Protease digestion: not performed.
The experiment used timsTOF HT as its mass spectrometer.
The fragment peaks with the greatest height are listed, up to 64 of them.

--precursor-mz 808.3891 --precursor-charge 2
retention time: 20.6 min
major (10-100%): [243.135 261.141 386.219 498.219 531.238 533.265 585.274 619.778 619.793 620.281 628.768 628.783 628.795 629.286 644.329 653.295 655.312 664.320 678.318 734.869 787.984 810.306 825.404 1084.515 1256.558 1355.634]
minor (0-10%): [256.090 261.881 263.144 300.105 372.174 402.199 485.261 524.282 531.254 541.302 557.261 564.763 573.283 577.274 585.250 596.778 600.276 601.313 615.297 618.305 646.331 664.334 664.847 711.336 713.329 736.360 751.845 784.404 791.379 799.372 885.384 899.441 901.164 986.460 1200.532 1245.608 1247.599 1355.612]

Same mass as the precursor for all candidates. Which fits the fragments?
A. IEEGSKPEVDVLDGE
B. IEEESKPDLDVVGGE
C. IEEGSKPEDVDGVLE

C
For the b and y ions, the match counts are 6 for A, 4 for B and 12 for C.

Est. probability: 0.99
Ions assigned: b2 (243.135), y2 (261.141), b3 (372.174), int(EGSK) (402.199), b5-18 (498.219), b11^2 (600.276), b12-18^2 (619.778), b12-17^2 (620.281), b12^2 (628.783), b12^2 isotope (629.286), b6 (644.329), b13^2 (678.318), b14^2 (734.869), y14^2 (751.845), prec-18^2 (799.372), b10 (1084.515), b12 (1256.558), b13 (1355.634)